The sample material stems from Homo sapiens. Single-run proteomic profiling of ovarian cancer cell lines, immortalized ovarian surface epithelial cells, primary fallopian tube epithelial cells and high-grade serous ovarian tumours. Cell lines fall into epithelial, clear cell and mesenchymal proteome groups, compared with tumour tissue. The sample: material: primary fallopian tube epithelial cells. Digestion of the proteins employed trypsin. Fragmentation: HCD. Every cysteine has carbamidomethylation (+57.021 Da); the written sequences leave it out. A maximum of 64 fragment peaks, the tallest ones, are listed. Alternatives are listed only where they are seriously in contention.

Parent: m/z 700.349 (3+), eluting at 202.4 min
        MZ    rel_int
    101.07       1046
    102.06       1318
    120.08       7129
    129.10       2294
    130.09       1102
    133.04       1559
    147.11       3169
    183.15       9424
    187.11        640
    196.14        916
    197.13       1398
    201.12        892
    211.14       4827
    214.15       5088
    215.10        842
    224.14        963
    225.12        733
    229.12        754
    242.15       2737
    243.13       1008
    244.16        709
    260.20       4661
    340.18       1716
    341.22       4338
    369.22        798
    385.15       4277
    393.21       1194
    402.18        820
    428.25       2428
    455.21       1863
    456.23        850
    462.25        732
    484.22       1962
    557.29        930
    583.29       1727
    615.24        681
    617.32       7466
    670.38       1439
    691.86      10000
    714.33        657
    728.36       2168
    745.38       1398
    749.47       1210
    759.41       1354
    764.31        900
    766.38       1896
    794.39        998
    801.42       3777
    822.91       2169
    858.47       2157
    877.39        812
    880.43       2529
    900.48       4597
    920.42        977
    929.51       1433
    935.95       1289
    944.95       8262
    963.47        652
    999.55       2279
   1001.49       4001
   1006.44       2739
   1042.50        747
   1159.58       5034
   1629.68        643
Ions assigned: y1 +K at 147.11 | y2 +L at 260.20 | y4 +SD at 462.25 | y8 at 963.47 | y13++ at 766.38 | y14++ +I at 822.91 | y15++ +D at 880.43 | y16++ +E at 944.95 | y17++ +L at 1001.49 | b2 +PL at 211.14 | b3 +E at 340.18 | b4 +D at 455.21 | b16++ at 920.42 | y1-H2O at 129.10 | y1-NH3 at 130.09 | y16-H2O++ at 935.95 | a2 at 183.15 | imm. Q at 101.07 | imm. E at 102.06
Top candidate: PLEDIEARPDMQLESDLK
P(correct): 99%
Not ruled out: none
Formula: C89H147N23O33S
Source protein: Supervillin (SVIL, O95425)
Residues: 1249-1266
Organism: Homo sapiens
Observed mass: 2098.025 Da
Residues the ladder does not order: E6-D10, M11-E14, S15-D16